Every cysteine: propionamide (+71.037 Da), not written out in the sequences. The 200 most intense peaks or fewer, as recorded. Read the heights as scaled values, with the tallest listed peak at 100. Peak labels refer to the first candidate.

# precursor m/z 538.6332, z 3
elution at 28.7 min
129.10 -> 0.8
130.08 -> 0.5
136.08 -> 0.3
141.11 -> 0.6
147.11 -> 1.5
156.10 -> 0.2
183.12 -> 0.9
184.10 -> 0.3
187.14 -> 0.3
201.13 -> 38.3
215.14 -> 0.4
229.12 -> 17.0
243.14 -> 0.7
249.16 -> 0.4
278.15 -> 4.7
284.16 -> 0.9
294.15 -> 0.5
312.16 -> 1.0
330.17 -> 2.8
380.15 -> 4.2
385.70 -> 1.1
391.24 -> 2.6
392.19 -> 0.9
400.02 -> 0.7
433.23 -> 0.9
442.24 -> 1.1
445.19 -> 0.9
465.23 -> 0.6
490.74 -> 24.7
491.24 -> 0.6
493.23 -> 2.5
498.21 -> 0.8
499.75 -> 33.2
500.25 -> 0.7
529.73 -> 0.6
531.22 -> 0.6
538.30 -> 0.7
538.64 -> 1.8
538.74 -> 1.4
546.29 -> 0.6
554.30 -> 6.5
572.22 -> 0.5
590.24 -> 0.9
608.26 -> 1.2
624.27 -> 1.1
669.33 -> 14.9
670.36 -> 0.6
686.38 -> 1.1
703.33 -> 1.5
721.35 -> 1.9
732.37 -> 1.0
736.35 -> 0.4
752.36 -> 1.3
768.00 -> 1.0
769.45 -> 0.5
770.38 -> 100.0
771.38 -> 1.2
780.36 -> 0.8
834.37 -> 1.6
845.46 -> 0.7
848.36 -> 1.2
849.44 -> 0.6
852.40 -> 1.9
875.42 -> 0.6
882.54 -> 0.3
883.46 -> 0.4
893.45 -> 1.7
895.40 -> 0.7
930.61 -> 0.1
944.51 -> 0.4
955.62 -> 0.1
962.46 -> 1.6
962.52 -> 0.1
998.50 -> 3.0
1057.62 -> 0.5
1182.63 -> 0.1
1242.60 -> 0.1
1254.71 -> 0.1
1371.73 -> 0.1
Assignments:
538.64	p³⁺
147.11	y1
686.38	y12²⁺
732.37	y6
129.10	y1-H2O
845.46	y7
243.14	b2
546.29	y5
1057.62	y9
130.08	y1-NH3
769.45	b7
944.51	y8
215.14	a2
882.54	b8
Candidate peptides: {"IEEGKLVIWINGDK": 0.60, "something else": 0.40}
Observed mass: 1612.878 Da

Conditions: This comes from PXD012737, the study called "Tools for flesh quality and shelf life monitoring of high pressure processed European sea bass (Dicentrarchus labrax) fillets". Material from Dicentrarchus labrax was analysed. Experimental condition: run type: pooled QC. Proteins were cut into peptides with trypsin. What were the spectra measured on? TripleTOF 5600.